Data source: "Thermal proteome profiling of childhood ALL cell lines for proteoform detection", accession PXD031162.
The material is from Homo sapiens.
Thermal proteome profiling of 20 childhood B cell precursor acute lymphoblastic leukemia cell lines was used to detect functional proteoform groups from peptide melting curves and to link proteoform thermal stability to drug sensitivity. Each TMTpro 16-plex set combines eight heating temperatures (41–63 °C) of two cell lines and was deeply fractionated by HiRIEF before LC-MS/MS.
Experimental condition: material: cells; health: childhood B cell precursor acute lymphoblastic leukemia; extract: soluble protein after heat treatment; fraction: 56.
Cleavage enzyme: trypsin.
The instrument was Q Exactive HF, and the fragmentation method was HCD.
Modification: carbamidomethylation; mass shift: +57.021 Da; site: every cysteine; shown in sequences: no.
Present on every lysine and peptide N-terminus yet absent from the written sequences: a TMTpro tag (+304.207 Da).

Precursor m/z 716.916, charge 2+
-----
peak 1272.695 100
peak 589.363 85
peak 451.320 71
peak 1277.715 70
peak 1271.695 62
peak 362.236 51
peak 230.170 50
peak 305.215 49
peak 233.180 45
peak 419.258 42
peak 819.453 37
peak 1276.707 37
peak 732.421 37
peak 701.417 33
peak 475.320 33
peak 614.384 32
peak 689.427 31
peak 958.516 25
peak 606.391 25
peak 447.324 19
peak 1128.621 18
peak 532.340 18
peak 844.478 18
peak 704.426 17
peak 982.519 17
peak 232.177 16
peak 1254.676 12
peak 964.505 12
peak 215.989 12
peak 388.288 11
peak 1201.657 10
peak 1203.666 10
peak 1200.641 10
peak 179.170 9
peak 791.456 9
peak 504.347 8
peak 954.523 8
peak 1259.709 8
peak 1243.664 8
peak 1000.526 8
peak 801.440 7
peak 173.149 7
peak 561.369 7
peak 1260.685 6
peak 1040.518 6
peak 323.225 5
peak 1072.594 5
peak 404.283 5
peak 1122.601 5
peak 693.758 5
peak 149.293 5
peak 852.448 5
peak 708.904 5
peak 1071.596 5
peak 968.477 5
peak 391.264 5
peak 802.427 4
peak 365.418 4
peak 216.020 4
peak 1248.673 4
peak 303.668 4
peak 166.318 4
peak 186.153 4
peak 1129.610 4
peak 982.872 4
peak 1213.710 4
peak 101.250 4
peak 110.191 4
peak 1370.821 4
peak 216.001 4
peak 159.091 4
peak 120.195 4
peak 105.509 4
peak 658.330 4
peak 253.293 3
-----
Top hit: GINE[+14.0157]SYK [high]
Modifications: methylation on E4
Chemical formula: C52[13C]14H107N11[15N]4O19
Calculated mass: 1431.8219 Da
Matched intensity: 44%
Bond coverage: 6 of 6
Stretches of unproven order: none
Marked peaks: 305.215 = whole tag | 362.236 = b1+ | 447.324 = a2+ | 451.320 = y1+ | 475.320 = b2+ | 561.369 = a3+ | 589.363 = b3+ | 614.384 = y2+ | 701.417 = y3+ | 704.426 = a4+ | 732.421 = b4+ | 791.456 = a5+ | 801.440 = b5-H2O+ | 802.427 = b5-NH3+ | 819.453 = b5+ | 844.478 = y4+ | 954.523 = a6+ | 958.516 = y5+ | 964.505 = b6-H2O+ | 982.519 = b6+ | 1071.596 = y6+ | 1072.594 = y6+ isotope